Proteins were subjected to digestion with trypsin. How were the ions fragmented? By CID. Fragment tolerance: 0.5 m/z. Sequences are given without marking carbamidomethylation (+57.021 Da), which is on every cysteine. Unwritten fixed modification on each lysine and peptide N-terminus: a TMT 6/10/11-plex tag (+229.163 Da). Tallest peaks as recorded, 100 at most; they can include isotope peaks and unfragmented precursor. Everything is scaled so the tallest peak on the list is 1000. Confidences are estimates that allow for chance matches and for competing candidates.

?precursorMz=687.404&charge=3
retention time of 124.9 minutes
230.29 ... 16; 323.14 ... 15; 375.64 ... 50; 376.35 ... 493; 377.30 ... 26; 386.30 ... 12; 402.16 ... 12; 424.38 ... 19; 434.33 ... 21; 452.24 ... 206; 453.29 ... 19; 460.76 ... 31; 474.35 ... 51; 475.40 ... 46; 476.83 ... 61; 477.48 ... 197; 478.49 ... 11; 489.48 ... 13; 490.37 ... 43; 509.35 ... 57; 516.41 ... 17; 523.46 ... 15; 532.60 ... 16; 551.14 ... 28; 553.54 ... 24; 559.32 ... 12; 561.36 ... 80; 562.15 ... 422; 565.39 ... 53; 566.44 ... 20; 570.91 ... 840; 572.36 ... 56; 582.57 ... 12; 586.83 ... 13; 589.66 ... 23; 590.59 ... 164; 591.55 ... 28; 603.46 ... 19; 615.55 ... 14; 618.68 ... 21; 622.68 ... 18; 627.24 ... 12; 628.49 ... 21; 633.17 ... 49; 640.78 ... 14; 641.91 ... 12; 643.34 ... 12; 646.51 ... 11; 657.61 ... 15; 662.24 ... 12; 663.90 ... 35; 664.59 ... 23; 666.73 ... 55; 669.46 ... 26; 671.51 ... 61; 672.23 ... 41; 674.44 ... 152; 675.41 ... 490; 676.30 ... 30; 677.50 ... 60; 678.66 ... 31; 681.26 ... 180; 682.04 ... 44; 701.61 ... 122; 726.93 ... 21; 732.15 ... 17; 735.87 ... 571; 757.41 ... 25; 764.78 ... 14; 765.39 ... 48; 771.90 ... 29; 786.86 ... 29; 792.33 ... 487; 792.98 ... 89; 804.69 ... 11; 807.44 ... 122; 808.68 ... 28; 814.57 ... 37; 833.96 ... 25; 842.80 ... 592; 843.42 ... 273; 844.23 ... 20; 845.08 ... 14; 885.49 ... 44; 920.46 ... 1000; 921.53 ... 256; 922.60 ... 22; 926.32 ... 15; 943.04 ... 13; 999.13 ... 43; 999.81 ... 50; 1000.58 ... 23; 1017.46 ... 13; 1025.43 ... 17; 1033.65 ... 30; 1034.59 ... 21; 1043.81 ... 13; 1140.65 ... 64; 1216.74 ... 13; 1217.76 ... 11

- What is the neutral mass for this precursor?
  (m/z − 1.00728) × 3 = 2059.190 Da.

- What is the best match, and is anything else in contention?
  #1 TITFDIPPQEVLTK: very strong

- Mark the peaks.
  y1 376.35
y1 isotope 377.30
y2 477.48
y2 isotope 478.49
b7^2 509.35
y8^2 570.91
y3-H2O 572.36
y3 590.59
y3 isotope 591.55
y4-H2O 671.51
b4-H2O 674.44
b11^2 735.87
b12^2 792.33
b5 807.44
b13^2 842.80
b6 920.46
b6 isotope 921.53
y8 1140.65

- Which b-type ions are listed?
  b5, b6, b7, b11, b12 and b13.

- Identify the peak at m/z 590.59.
  The peak at m/z 590.59 is y3: the last 3 residues (LTK), charge 1+.

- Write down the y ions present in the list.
  y1, y2, y3 and y8.